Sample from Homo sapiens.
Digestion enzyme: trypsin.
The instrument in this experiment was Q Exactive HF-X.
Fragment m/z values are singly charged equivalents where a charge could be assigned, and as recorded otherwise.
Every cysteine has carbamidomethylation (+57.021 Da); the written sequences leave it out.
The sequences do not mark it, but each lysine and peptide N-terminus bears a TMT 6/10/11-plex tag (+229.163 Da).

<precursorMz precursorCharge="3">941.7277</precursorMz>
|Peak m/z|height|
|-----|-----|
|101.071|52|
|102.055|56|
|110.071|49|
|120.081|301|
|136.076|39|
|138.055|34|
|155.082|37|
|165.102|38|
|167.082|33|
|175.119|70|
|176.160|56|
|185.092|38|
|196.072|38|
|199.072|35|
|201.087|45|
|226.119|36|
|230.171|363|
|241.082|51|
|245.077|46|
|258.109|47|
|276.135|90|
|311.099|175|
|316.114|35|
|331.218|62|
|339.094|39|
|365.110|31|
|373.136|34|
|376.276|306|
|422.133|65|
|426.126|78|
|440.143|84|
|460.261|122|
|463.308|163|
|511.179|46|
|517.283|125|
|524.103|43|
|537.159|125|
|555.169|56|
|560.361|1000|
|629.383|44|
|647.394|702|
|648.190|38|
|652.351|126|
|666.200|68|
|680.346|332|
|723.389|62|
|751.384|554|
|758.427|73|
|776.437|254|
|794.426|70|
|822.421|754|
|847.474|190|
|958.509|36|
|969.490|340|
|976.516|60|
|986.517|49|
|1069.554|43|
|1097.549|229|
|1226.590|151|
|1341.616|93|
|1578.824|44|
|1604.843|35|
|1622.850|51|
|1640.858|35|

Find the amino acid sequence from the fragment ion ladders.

Given a precursor m/z of 941.7277 and a charge of 3+, the neutral mass equals 2822.161 Da.

Reading from the C-terminal end, the y series starts at water plus a proton (19.018):
y1 376.276: +357.258 = K(+229.16)
y2 463.308: +87.032 = S
y3 560.361: +97.053 = P
y4 647.394: +87.033 = S
y5 776.437: +129.043 = E
y6 847.474: +71.037 = A
y7 976.516: +129.042 = E
Subtracting the last y ion from MH+: 1846.65 = an unread stretch

b ions, from the N-terminus, starting at a proton (1.007):
b1 331.218: +330.211 = T with the terminal +229.16
b2 460.261: +129.043 = E
b3 517.283: +57.022 = G
b4 680.346: +163.063 = Y
b5 751.384: +71.038 = A
b6 822.421: +71.037 = A
b7 969.490: +147.069 = F
b8 1097.549: +128.059 = Q
b9 1226.590: +129.041 = E
b10 1341.616: +115.026 = D

The complement of y 976.516 lies 506.04 from b 1341.616: an unread stretch

Partial sequence: TEGYAAFQED[gap 506.04]EAESPSK.

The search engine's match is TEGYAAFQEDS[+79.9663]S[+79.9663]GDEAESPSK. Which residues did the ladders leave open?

S[+79.9663]S[+79.9663]GD accounts for the 506.04 gap (calc. 506.045).
Peptide mass: 2822.161 Da (calculated).

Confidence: confident, 99%
Fragment annotation: Q immonium 101.071, E immonium 102.055, F immonium 120.081, Y immonium 136.076, int SP-H2O 167.082, int SP 185.092, int EA 201.087, cleaved tag 230.171, int ED 245.077, int QE 258.109, int FQ 276.135, int DEA 316.114, b(1)+ 331.218, int QED 373.136, y(1)+ 376.276, b(2)+ 460.261, y(2)+ 463.308, b(3)+ 517.283, y(3)+ 560.361, y(4)-H2O+ 629.383, y(4)+ 647.394, a(4)+ 652.351, b(4)+ 680.346, a(5)+ 723.389, b(5)+ 751.384, y(5)-H2O+ 758.427, y(5)+ 776.437, a(6)+ 794.426, b(6)+ 822.421, y(6)+ 847.474, y(7)-H2O+ 958.509, b(7)+ 969.490, y(7)+ 976.516, a(8)+ 1069.554, b(8)+ 1097.549, b(9)+ 1226.590, b(10)+ 1341.616